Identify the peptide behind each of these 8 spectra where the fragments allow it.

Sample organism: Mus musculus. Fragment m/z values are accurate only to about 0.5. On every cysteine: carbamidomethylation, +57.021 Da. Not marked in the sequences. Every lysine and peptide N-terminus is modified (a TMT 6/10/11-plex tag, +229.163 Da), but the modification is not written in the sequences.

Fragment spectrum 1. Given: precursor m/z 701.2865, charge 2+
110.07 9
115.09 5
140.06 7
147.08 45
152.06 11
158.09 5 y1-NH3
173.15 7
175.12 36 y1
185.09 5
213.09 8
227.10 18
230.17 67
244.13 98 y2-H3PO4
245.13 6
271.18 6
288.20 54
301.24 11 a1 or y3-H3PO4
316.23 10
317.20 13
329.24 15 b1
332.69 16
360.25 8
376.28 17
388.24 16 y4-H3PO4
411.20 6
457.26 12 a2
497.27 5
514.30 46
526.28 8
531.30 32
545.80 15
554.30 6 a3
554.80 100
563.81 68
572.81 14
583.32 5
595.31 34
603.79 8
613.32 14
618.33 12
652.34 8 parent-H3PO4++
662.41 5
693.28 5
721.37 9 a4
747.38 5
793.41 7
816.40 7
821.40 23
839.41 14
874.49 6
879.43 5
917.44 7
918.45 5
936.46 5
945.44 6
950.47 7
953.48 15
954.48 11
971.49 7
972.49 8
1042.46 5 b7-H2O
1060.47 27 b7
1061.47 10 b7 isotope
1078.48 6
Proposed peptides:
* VRPS[Phospho]S[Phospho]SGS[Phospho]R (low, 45%)
* VRPS[Phospho]S[Phospho]S[Phospho]GSR (very low, 30%)
* VRPS[Phospho]SS[Phospho]GS[Phospho]R (very low, 5%)
* VRPSS[Phospho]S[Phospho]GS[Phospho]R (very low, 5%)
These differ only in where the modification sits.

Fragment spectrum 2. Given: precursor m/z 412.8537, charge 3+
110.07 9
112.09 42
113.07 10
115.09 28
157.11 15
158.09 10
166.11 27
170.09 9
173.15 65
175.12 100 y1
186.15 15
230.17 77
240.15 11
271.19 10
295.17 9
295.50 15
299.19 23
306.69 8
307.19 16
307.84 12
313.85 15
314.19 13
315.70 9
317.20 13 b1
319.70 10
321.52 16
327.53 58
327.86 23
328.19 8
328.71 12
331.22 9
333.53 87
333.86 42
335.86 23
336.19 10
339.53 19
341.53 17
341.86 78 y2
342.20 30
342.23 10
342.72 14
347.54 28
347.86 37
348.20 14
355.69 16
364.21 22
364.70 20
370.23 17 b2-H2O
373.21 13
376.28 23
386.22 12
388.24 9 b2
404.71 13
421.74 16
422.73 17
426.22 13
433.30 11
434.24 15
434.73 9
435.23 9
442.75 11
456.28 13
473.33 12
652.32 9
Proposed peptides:
* SASRS[Phospho]PS[Phospho]R (very low, 30%)
* SAS[Phospho]RS[Phospho]PSR (very low, 30%)
* SAS[Phospho]RSPS[Phospho]R (very low, 25%)
These differ only in where the modification sits.

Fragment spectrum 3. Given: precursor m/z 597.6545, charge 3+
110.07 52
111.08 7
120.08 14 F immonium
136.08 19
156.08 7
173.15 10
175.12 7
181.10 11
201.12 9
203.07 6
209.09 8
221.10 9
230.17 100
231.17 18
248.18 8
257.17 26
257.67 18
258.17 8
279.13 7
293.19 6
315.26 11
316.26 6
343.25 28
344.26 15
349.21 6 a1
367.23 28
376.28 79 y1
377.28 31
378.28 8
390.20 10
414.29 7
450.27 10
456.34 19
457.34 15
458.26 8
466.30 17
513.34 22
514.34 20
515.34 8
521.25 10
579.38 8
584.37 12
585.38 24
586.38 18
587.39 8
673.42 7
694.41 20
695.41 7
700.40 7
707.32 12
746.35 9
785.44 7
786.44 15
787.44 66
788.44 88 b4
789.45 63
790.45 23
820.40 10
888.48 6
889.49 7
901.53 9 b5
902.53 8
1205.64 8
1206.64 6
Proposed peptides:
* FT[Phospho]ETLTNIWK (medium, 65%)
* FTET[Phospho]LTNIWK (very low, 20%)
These differ only in where the modification sits.

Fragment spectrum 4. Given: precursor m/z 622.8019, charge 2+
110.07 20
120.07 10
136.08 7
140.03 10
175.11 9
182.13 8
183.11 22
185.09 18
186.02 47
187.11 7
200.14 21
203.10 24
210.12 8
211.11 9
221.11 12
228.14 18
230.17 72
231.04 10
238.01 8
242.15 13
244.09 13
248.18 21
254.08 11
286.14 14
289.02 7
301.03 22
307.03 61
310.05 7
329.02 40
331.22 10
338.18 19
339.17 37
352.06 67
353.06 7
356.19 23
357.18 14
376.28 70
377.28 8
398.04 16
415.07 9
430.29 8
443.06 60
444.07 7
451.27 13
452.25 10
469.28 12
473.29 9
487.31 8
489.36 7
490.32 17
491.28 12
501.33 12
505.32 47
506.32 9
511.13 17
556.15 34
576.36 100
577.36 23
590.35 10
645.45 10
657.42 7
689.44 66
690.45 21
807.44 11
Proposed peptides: unidentified

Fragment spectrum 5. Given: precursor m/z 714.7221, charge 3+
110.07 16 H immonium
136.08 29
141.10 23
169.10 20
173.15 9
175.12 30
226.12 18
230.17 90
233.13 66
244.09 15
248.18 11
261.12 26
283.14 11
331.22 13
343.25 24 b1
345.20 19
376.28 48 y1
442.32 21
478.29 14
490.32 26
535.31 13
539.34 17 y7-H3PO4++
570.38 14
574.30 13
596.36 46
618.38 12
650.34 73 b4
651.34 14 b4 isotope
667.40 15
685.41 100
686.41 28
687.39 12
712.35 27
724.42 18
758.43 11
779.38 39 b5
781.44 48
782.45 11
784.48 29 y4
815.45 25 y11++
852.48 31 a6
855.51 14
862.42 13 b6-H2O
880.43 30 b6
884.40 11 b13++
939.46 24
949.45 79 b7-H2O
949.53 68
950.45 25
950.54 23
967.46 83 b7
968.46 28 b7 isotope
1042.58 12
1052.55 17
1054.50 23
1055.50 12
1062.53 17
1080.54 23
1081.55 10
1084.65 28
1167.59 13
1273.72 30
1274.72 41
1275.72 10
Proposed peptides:
* IAVHETSFMIS[Phospho]QLK (high, 98%)

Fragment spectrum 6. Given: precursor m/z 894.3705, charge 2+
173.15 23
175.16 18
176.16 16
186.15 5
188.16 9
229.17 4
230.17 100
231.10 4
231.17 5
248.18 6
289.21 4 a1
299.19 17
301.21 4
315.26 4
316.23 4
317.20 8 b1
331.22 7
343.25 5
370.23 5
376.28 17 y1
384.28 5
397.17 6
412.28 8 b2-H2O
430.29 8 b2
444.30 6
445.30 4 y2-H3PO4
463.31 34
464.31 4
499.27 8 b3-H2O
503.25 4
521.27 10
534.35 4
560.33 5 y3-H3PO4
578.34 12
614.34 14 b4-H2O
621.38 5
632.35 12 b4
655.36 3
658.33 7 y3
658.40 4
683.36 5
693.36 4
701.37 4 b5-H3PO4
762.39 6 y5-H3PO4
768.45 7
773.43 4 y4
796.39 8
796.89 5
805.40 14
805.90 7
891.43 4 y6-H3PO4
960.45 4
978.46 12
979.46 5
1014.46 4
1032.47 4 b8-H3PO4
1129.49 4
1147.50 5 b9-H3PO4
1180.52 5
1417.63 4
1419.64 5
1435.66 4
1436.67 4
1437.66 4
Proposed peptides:
* SLSDS[Phospho]ESDDS[Phospho]K (low, 40%)
* SLS[Phospho]DSES[Phospho]DDSK (very low, 25%)
* SLS[Phospho]DSESDDS[Phospho]K (very low, 10%)
* SLSDS[Phospho]ES[Phospho]DDSK (very low, 5%)
These differ only in where the modification sits.

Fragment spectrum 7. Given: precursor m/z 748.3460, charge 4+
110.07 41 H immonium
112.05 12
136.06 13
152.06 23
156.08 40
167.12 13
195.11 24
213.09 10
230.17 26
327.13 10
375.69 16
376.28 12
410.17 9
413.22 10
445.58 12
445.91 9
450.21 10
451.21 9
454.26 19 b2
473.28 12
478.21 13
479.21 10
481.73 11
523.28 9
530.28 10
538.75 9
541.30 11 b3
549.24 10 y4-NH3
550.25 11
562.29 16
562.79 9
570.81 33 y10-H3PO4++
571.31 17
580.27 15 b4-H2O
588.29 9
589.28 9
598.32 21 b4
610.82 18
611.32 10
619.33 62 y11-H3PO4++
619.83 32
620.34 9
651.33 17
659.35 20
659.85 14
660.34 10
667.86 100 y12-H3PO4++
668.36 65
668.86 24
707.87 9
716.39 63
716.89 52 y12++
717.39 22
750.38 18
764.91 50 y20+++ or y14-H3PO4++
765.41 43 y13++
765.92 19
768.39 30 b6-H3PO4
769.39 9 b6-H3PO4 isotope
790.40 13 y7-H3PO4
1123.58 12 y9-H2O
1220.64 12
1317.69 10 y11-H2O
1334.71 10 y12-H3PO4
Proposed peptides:
* SHSGTS[Phospho]PDNTAPPPPPPRPQPSHS[Phospho]R (low, 60%)
* SHSGT[Phospho]SPDNTAPPPPPPRPQPSHS[Phospho]R (very low, 15%)
* SHSGTS[Phospho]PDNTAPPPPPPRPQPS[Phospho]HSR (very low, 10%)
* SHSGTSPDNT[Phospho]APPPPPPRPQPSHS[Phospho]R (very low, 10%)
These differ only in where the modification sits.

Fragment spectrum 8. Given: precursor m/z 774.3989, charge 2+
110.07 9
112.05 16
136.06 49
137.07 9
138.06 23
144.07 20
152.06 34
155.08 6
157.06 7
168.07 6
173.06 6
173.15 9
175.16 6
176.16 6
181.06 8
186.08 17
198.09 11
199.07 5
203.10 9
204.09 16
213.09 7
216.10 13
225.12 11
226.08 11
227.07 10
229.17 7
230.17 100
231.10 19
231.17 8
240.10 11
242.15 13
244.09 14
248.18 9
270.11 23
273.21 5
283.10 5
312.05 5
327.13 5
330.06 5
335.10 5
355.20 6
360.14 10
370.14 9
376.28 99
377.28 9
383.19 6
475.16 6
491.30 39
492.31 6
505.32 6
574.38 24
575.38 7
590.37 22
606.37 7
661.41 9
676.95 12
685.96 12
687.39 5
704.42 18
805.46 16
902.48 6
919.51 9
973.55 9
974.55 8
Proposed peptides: unknown